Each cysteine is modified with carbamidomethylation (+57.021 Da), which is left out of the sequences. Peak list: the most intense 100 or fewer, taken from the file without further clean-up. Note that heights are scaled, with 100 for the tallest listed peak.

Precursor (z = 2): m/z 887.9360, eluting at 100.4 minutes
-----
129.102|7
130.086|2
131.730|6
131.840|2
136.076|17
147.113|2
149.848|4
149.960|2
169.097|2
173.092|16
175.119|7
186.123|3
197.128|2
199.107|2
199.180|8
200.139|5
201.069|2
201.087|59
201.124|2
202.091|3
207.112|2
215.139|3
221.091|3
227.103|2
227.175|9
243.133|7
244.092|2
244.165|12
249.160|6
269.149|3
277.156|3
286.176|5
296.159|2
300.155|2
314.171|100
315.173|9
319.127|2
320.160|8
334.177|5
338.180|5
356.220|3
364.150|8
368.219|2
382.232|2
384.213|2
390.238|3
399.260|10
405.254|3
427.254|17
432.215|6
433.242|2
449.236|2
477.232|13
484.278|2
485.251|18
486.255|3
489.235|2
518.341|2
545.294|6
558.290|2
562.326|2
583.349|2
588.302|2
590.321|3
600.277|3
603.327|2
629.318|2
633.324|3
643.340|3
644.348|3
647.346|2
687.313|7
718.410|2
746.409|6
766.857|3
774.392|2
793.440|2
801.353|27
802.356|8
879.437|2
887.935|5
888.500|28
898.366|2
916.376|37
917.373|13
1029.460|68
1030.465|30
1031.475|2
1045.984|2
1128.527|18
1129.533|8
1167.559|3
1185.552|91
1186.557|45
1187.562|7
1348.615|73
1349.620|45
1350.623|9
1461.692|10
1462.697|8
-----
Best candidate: AELLYGVIDNSDFYR, confident, 99%
PTMs: none
Chemical formula: C81H119N19O26
Theoretical neutral mass: 1773.8574 Da
Precursor error: +0.0 ppm
Intensity explained: 83%
Cleavages seen: 13 of 14
Explained peaks: 136.08: imm Y, 173.09: a2, 175.12: y1, 199.18: int LL-28, 201.09: b2, 202.09: b2 M+1, 215.14: int EL-28, 221.09: int YG, 227.18: int LL, 243.13: int EL, 249.16: int LY-28, 277.16: int LY, 286.18: a3, 296.16: b3-18, 314.17: b3, 315.17: b3 M+1, 320.16: int YGV, 334.18: int LYG, 338.18: y2, 356.22: int ELL, 390.24: int LLY, 399.26: a4, 427.25: b4, 433.24: int LYGV, 485.25: y3, 486.26: y3 M+1, 562.33: a5, 590.32: b5, 600.28: y4, 647.35: b6, 687.31: y5, 718.41: a7, 746.41: b7, 801.35: y6, 802.36: y6 M+1, 887.94: p(2+), 898.37: y7-18, 916.38: y7, 917.37: y7 M+1, 1029.46: y8, 1030.47: y8 M+1, 1031.48: y8 M+2, 1128.53: y9, 1129.53: y9 M+1, 1185.55: y10, 1186.56: y10 M+1, 1187.56: y10 M+2, 1348.62: y11, 1349.62: y11 M+1, 1350.62: y11 M+2, 1461.69: y12, 1462.70: y12 M+1

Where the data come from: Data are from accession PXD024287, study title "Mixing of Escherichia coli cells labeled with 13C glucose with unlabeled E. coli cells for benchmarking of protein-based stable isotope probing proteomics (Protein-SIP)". organism=Escherichia coli. Sample conditions: strain: K-12; material: cell pellet; medium: M9 minimal medium with glucose. Proteins were proteolysed with trypsin. Spectra from Q Exactive Plus, fragmentation method HCD.